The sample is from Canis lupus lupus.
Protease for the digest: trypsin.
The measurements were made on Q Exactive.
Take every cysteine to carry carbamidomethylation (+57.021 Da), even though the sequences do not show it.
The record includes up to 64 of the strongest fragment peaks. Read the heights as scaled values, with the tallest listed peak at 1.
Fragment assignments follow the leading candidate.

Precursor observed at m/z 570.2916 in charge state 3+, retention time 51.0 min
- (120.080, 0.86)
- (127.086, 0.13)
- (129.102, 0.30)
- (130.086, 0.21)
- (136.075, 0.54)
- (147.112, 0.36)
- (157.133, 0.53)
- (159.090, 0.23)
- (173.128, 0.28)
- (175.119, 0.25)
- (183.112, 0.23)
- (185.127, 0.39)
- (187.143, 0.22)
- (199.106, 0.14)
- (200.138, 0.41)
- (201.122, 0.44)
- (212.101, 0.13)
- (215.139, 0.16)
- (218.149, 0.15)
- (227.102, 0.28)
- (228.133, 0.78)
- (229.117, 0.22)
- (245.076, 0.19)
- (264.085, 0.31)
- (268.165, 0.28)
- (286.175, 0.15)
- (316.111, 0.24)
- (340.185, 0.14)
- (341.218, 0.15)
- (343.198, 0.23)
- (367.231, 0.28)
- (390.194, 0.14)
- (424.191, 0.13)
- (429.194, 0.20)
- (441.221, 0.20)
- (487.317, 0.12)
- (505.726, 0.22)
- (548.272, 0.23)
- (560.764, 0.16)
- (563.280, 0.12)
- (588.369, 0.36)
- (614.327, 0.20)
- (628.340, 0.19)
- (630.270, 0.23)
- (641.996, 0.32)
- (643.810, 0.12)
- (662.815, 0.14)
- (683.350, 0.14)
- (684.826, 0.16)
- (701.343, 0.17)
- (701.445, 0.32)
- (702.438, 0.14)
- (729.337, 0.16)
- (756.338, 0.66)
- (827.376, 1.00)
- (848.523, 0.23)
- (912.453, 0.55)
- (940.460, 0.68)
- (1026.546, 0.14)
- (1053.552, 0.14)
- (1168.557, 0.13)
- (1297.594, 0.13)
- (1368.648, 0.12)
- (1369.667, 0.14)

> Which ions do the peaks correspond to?
175.119 is y1 | 441.221 is y3 | 756.338 is y5 | 827.376 is y6 | 940.460 is y7 | 1053.552 is y8 | 1168.557 is y9 | 1297.594 is y10 | 1368.648 is y11 | 684.826 is y11(2+) | 228.133 is b2 | 341.218 is b3 | 424.191 is y3-NH3 | 200.138 is a2 | 316.111 is AED internal | 429.194 is LAED internal | 159.090 is imm. W

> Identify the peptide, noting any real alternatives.
INLAEDILAWEHER - 99%

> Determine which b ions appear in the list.
b2 and b3.

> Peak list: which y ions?
y1, y3, y5, y6, y7, y8, y9, y10 and y11.

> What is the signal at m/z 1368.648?
m/z 1368.648 represents y11, namely the last 11 residues (AEDILAWEHER), charge 1+.

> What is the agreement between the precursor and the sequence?
From the calculated m/z, 570.2933, an error of -3.0 ppm follows.